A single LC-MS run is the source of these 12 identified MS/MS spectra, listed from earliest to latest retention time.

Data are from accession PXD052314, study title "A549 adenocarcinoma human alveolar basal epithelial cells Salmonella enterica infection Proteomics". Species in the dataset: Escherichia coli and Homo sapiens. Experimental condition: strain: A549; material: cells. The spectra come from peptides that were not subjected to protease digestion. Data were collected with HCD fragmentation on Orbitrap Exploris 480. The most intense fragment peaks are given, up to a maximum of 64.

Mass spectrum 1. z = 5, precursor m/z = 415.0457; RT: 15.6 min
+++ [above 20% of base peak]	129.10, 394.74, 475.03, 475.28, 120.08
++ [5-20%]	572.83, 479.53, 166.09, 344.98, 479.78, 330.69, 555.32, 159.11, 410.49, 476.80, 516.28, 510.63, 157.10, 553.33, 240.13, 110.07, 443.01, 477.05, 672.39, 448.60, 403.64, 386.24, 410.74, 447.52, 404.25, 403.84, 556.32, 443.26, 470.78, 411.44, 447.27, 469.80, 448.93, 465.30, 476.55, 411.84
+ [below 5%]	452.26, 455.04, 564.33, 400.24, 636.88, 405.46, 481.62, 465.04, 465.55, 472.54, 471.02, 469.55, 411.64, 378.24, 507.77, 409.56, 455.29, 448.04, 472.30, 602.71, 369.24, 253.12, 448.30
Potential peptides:
* GVEKKSVAKLQDERTVRK (confidence 99%)
Labelled peaks: 129.10 -> a2+, 157.10 -> b2+, 386.24 -> EKK internal, 394.74 -> y6++, 400.24 -> b8++, 403.64 -> y17^5, 403.84 -> y17^5 isotope, 411.44 -> precursor-H2O^5, 411.64 -> precursor-NH3^5, 411.84 -> precursor-NH3^5 isotope, 448.60 -> y11+++, 452.26 -> y7++, 481.62 -> y12+++, 507.77 -> y8-NH3++, 510.63 -> y13+++, 516.28 -> y8++, 553.33 -> y14+++, 572.83 -> y9++, 636.88 -> y10++, 672.39 -> y11++

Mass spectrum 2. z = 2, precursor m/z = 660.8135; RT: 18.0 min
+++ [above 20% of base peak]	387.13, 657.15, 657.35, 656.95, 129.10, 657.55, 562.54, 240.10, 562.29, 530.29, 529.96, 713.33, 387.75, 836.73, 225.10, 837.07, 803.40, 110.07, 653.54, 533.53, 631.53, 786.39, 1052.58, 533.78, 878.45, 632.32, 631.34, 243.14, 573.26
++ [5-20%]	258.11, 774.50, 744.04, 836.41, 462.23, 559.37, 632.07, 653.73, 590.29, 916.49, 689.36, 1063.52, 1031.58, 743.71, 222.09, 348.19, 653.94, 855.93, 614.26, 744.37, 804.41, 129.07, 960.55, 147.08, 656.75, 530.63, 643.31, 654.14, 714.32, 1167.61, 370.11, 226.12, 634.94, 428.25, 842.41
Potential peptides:
* EQM[Oxidation]LNVQNKNS (confidence 99%)
Labelled peaks: 240.10 -> b2-H2O+, 258.11 -> b2+, 348.19 -> y3+, 387.13 -> b3-H2O+, 462.23 -> y4+, 573.26 -> y5-NH3+, 590.29 -> y5+, 614.26 -> b5-H2O+, 689.36 -> y6+, 713.33 -> b6-H2O+, 803.40 -> y7+, 916.49 -> y8+, 1063.52 -> y9+

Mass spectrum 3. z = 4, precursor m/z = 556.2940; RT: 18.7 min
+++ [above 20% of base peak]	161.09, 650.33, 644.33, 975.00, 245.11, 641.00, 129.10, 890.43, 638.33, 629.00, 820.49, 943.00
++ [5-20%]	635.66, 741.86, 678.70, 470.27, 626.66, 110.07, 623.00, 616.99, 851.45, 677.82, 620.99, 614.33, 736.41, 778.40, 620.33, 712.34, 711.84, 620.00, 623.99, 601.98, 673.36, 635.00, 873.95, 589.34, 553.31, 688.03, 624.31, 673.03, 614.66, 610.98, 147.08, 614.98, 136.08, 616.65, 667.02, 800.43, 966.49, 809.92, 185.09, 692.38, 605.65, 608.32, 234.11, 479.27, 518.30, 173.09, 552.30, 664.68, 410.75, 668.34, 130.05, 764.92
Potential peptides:
* RLKMYKHSNNKAM[Oxidation]TTGAIAA (confidence 90%)
Labelled peaks: 110.07 -> immonium H, 136.08 -> immonium Y, 161.09 -> y2+, 410.75 -> b6++, 470.27 -> b7-H2O++, 479.27 -> b7++, 626.66 -> b16+++, 650.33 -> b17+++, 688.03 -> b18+++, 736.41 -> b12++, 809.92 -> b13++, 820.49 -> b6+, 966.49 -> b17-NH3++, 975.00 -> b17++

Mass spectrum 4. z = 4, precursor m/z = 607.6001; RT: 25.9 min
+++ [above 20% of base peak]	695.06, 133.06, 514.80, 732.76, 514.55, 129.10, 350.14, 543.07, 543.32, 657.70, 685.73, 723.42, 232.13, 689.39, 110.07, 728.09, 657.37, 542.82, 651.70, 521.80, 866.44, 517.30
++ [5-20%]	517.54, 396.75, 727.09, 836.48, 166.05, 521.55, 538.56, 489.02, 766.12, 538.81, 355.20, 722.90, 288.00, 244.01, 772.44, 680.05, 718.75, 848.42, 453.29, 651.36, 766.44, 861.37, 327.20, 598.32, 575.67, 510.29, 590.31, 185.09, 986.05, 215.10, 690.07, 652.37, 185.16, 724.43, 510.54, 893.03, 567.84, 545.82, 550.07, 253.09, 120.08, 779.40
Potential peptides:
* LREKHKIMHRDVKPSNILVN (confidence 90%)
Labelled peaks: 110.07 -> immonium H, 133.06 -> y1+, 215.10 -> y2-NH3+, 232.13 -> y2+, 327.20 -> y3-H2O+, 396.75 -> b6++, 453.29 -> b7++, 657.37 -> b16+++, 657.70 -> b16+++ isotope, 695.06 -> b17+++, 722.90 -> b11++, 732.76 -> b18+++, 772.44 -> b12++, 836.48 -> b13++

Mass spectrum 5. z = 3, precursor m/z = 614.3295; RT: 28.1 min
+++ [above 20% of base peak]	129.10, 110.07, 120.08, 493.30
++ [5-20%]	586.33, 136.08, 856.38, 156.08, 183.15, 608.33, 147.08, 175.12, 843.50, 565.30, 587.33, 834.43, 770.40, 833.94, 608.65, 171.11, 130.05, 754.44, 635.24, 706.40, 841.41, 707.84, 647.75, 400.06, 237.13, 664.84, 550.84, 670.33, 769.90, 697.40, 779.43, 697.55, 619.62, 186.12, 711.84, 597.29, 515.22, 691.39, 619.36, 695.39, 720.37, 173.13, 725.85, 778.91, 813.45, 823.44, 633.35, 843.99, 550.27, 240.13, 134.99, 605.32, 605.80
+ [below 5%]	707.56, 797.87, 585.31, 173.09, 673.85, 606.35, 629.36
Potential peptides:
* GARQQEGESRLNLVQR (confidence 90%)
Labelled peaks: 175.12 -> y1+, 493.30 -> y8++, 550.27 -> b10++, 586.33 -> y10++, 608.33 -> precursor-H2O+++, 608.65 -> precursor-NH3+++, 670.33 -> b6+, 720.37 -> b13++, 769.90 -> b14++, 770.40 -> y13-NH3++, 778.91 -> y13++, 833.94 -> b15++, 856.38 -> b8+

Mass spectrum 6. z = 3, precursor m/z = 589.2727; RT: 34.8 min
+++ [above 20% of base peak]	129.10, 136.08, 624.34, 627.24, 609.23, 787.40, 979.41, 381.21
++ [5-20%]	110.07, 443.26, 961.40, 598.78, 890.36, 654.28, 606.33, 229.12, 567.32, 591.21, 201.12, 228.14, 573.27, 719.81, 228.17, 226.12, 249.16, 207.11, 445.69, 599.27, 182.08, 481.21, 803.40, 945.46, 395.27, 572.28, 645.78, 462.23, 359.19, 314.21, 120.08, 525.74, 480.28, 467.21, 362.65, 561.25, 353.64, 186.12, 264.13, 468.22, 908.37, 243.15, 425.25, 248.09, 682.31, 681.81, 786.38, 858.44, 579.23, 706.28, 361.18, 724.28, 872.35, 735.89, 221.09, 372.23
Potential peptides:
* EGDHSTPPSAYGSVKAY (confidence 99%)
Labelled peaks: 110.07 -> immonium H, 136.08 -> immonium Y, 182.08 -> y1+, 221.09 -> YG internal, 228.17 -> VK internal, 353.64 -> b7-H2O++, 362.65 -> b7++, 372.23 -> GSVK internal, 381.21 -> y3+, 445.69 -> b9-H2O++, 480.28 -> y4+, 481.21 -> b10-H2O++, 567.32 -> y5+, 573.27 -> PPSAYG internal, 606.33 -> y6-H2O+, 609.23 -> b6-H2O+, 624.34 -> y6+, 627.24 -> b6+, 706.28 -> b7-H2O+, 787.40 -> y7+, 858.44 -> y8+, 890.36 -> b9-H2O+, 908.37 -> b9+, 945.46 -> y9+, 961.40 -> b10-H2O+, 979.41 -> b10+

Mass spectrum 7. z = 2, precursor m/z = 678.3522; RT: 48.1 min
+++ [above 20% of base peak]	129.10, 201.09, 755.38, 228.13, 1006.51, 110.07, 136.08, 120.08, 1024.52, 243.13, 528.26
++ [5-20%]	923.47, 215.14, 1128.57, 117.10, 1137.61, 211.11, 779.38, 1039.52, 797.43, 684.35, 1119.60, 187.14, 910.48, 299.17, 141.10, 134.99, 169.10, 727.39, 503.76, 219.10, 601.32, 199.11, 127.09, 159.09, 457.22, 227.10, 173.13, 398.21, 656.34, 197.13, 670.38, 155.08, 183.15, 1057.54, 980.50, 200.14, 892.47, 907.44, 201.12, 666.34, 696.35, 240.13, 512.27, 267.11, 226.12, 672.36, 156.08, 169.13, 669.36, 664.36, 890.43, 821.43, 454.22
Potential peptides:
* VQAFTHAPATLEA (confidence 99%)
Labelled peaks: 110.07 -> immonium H, 120.08 -> immonium F, 141.10 -> AP-CO internal, 169.10 -> AP internal, 187.14 -> TL-CO internal, 197.13 -> TL-H2O internal, 200.14 -> a2+, 201.09 -> y2-H2O+, 211.11 -> b2-NH3+, 215.14 -> TL internal, 219.10 -> y2+, 228.13 -> b2+, 240.13 -> APA internal, 243.13 -> LE internal, 299.17 -> b3+, 457.22 -> AFTH internal, 503.76 -> b10-H2O++, 512.27 -> PATLE internal, 601.32 -> y6+, 666.34 -> b6-H2O+, 672.36 -> y7+, 684.35 -> b6+, 727.39 -> a7+, 755.38 -> b7+, 923.47 -> b9+, 1006.51 -> b10-H2O+, 1024.52 -> b10+, 1039.52 -> y10-H2O+, 1057.54 -> y10+, 1119.60 -> b11-H2O+, 1128.57 -> y11+, 1137.61 -> b11+

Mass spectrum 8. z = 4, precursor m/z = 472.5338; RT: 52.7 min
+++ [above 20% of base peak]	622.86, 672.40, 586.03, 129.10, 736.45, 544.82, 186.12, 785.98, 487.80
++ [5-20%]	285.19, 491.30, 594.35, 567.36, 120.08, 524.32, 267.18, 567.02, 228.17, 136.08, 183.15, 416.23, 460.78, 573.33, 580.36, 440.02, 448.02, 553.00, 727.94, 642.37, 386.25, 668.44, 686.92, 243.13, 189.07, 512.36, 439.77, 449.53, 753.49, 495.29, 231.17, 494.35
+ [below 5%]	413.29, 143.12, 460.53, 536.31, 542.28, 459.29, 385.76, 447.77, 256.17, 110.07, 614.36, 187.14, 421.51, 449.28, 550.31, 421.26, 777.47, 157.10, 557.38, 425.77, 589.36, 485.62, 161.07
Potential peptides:
* MGKVKVGVNGFGRIGRLV (confidence 99%)
Labelled peaks: 120.08 -> immonium F, 129.10 -> VG-CO internal, 157.10 -> VG internal, 161.07 -> a2+, 186.12 -> GK internal, 189.07 -> b2+, 228.17 -> KV internal, 231.17 -> y2+, 256.17 -> VGV internal, 285.19 -> GKV internal, 385.76 -> y7++, 413.29 -> GKVK internal, 416.23 -> b4+, 439.77 -> y17++++, 440.02 -> y17++++ isotope, 459.29 -> y8++, 487.80 -> y9++, 491.30 -> y14+++, 524.32 -> y15+++, 536.31 -> y10-NH3++, 544.82 -> y10++, 550.31 -> b11-H2O++, 557.38 -> y5+, 567.02 -> y16+++, 567.36 -> y16+++ isotope, 586.03 -> y17+++, 594.35 -> y11++, 614.36 -> y12-NH3++, 622.86 -> y12++, 672.40 -> y13++, 727.94 -> y14-NH3++, 736.45 -> y14++, 777.47 -> y15-NH3++, 785.98 -> y15++

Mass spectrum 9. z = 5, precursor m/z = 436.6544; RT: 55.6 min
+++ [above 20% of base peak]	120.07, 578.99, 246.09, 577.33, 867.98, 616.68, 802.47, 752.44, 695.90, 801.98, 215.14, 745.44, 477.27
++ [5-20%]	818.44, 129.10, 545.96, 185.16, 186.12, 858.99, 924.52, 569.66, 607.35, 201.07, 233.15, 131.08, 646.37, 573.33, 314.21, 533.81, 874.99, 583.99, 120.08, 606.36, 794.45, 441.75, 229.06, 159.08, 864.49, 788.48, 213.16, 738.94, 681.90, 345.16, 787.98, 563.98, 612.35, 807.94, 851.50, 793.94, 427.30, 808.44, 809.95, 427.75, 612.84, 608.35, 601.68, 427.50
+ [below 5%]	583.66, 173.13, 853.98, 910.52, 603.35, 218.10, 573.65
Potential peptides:
* MNVGKARGFFKKGDVVIVLT (confidence 90%)
Labelled peaks: 120.07 -> y1+, 120.08 -> immonium F, 185.16 -> VI-CO internal, 186.12 -> GK internal, 213.16 -> VI internal, 215.14 -> y2-H2O+, 218.10 -> a2+, 229.06 -> b2-NH3+, 233.15 -> y2+, 246.09 -> b2+, 314.21 -> y3-H2O+, 345.16 -> b3+, 427.30 -> y4-H2O+, 545.96 -> b15+++, 578.99 -> b16+++, 616.68 -> b17+++, 818.44 -> b15++, 867.98 -> b16++, 924.52 -> b17++

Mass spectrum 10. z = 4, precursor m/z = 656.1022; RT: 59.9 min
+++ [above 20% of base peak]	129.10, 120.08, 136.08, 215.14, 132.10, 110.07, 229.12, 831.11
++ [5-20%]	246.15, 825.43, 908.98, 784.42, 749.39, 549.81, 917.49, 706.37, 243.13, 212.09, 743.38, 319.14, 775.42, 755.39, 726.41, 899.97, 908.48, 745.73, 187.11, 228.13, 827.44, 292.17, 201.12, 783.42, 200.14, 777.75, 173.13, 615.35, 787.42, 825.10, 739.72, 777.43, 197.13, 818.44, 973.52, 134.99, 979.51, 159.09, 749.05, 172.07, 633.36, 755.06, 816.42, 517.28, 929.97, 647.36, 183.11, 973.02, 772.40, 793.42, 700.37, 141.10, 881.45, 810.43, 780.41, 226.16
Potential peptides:
* ELYKVVQGHRQLDSYKNGFLNL (confidence 99%)
Labelled peaks: 110.07 -> immonium H, 120.08 -> immonium F, 132.10 -> y1+, 136.08 -> immonium Y, 172.07 -> NG internal, 215.14 -> a2+, 228.13 -> y2-H2O+, 229.12 -> y2-NH3+, 243.13 -> b2+, 246.15 -> y2+, 292.17 -> YK internal, 319.14 -> NGF internal, 615.35 -> b5-H2O+, 633.36 -> b5+, 706.37 -> y12++, 726.41 -> b12++, 755.06 -> b19+++, 755.39 -> b19+++ isotope, 775.42 -> b13-NH3++, 784.42 -> y13++, 818.44 -> b14-H2O++, 827.44 -> b14++, 881.45 -> y15++, 899.97 -> b15-H2O++, 908.98 -> b15++, 973.02 -> b16++, 973.52 -> b16++ isotope

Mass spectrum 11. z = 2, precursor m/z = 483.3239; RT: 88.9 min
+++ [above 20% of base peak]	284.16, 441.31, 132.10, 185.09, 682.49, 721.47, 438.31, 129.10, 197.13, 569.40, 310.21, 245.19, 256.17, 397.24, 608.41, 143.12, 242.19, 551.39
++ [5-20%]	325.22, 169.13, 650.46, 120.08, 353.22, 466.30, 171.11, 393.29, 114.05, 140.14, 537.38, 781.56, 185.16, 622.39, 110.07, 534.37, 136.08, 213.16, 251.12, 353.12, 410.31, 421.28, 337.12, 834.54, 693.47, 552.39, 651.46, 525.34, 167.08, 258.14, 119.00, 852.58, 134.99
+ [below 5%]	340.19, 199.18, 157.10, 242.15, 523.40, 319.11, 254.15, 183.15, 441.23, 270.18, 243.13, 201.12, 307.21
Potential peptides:
* [Acetyl]-AAVLKPVLL (confidence 99%)
Labelled peaks: 114.05 -> b1+, 132.10 -> y1+, 143.12 -> AV-CO internal, 157.10 -> a2+, 167.08 -> b2-H2O+, 169.13 -> PV-CO internal, 171.11 -> AV internal, 185.09 -> b2+, 185.16 -> VL-CO internal, 197.13 -> PV internal, 213.16 -> VL internal, 242.19 -> LK internal, 245.19 -> y2+, 256.17 -> a3+, 284.16 -> b3+, 310.21 -> PVL internal, 325.22 -> KPV internal, 397.24 -> b4+, 438.31 -> VLKP internal, 441.31 -> y4+, 525.34 -> b5+, 569.40 -> y5+, 622.39 -> b6+, 682.49 -> y6+, 781.56 -> y7+, 834.54 -> b8+, 852.58 -> y8+

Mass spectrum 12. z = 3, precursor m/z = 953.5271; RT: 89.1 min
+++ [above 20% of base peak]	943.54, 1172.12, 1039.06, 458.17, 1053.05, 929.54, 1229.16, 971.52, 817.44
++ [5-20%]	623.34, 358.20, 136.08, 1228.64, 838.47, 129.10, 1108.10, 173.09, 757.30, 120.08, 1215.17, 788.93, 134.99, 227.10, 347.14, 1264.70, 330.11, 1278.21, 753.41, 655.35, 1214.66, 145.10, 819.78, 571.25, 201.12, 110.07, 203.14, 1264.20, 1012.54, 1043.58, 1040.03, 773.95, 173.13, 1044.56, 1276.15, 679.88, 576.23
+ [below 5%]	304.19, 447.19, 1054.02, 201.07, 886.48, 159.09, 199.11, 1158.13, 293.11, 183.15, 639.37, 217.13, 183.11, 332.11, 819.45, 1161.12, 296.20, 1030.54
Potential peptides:
* RLIAQRYLLQYQEPIPCEQLVTAL (confidence 90%)
Labelled peaks: 136.08 -> immonium Y, 203.14 -> y2+, 304.19 -> y3+, 330.11 -> PCE internal, 458.17 -> PCEQ internal, 571.25 -> PCEQL internal, 773.95 -> b12++, 838.47 -> b13++, 943.54 -> b15++, 1043.58 -> b17++, 1108.10 -> b18++, 1172.12 -> b19++, 1228.64 -> b20++, 1278.21 -> b21++